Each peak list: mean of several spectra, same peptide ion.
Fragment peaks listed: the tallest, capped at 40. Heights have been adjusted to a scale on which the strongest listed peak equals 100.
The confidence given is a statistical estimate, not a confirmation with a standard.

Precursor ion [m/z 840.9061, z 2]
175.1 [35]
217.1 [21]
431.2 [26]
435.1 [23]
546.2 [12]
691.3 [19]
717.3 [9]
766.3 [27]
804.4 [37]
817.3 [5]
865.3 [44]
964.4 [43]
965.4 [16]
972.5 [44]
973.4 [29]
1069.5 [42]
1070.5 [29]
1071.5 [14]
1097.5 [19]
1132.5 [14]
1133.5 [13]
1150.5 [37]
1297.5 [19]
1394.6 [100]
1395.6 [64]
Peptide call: TGKPFWVVSEDMER (99%)
Modified residues: none | Elemental formula: C75H113N19O23S | Bond coverage: 8 of 13 | Protein match: ATP-dependent Clp protease proteolytic subunit (clpP, P26567) | Residues: 162-175 | Taxon: Zea mays | Stretches of unproven order: T1-K3, S9-D11, M12-E13
Peak labels:
175.1,y1
435.1,y3
717.3,b6
766.3,y6
865.3,y7
964.4,y8
965.4,y8 M+1
1132.5,y9-H2O
1150.5,y9
1297.5,y10
1394.6,y11
1395.6,y11 M+1

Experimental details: Species of origin: Zea mays. Ions fragmented via HCD. Fragment m/z values are accurate only to about 0.5.